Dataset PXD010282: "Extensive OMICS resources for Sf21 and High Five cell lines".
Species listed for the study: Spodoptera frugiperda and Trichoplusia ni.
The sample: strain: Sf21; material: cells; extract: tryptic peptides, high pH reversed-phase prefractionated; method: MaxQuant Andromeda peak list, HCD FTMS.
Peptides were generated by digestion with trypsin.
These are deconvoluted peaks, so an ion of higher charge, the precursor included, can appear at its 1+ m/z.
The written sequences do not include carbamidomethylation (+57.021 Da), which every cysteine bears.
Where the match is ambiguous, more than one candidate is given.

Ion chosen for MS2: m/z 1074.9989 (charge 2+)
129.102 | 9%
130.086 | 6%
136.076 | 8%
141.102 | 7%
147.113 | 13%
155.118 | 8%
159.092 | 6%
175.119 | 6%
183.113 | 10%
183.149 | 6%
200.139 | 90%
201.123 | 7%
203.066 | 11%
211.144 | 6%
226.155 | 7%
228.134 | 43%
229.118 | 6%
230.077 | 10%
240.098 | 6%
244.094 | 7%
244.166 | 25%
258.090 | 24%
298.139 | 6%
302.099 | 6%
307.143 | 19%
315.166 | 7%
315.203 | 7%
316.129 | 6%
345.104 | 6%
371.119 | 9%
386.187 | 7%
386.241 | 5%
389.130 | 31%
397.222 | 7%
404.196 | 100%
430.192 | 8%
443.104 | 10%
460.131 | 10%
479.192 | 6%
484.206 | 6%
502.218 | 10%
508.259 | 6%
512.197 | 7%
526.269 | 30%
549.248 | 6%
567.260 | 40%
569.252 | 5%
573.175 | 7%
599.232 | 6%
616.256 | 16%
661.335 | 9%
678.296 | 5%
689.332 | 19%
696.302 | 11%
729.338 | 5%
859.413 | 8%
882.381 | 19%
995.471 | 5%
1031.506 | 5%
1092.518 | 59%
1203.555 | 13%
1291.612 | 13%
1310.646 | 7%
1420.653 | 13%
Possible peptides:
  NISDADIEAQPLWEYPCK (confidence 99%)
Precursor mass error: -0.1 ppm | Explained intensity: 79% | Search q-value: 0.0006
Annotated peaks: 129.102 [y1-H2O], 130.086 [y1-NH3], 136.076 [Y immonium], 147.113 [y1], 159.092 [W immonium], 183.113 [internal-IS-H2O], 183.149 [internal-PL-CO], 200.139 [a2], 201.123 [internal-IS], 203.066 [internal-SD], 211.144 [internal-PL], 228.134 [b2], 229.118 [internal-DI], 258.090 [internal-PC], 298.139 [b3-NH3], 302.099 [internal-DAD], 307.143 [y2], 315.166 [b3], 316.129 [internal-WE], 386.187 [y3-H2O], 389.130 [internal-SDAD], 397.222 [internal-PLW], 404.196 [y3], 430.192 [b4], 479.192 [internal-WEY], 484.206 [b5-NH3], 526.269 [internal-PLWE], 549.248 [y4-H2O], 567.260 [y4], 599.232 [b6-NH3], 616.256 [b6], 678.296 [y5-H2O], 689.332 [internal-PLWEY], 696.302 [y5], 729.338 [b7], 882.381 [y6], 995.471 [y7], 1092.518 [y8], 1203.555 [y9-NH3], 1291.612 [y10], 1420.653 [y11]